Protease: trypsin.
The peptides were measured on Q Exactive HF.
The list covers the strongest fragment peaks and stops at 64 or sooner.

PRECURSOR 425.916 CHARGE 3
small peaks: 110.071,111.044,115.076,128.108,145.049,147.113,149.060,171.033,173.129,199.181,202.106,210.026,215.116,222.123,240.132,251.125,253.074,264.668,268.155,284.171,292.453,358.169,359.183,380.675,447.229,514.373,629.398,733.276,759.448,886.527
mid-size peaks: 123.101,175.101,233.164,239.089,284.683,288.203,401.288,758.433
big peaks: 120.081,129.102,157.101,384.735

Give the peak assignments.
288.203 y2 | 401.288 y3 | 514.373 y4 | 629.398 y5 | 758.433 y6 | 886.527 y7 | 233.164 a2 | 120.081 immonium F

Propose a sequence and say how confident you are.
FLEKEDLIIR
How sure: 0.99

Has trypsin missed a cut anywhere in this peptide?
1 left uncut: after K4.

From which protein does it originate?
Uncharacterized protein (PF1548, Q8U0N8), residues 191 to 200.

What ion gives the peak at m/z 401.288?
That peak, m/z 401.288, is y3: the last 3 residues (IIR), charge 1+.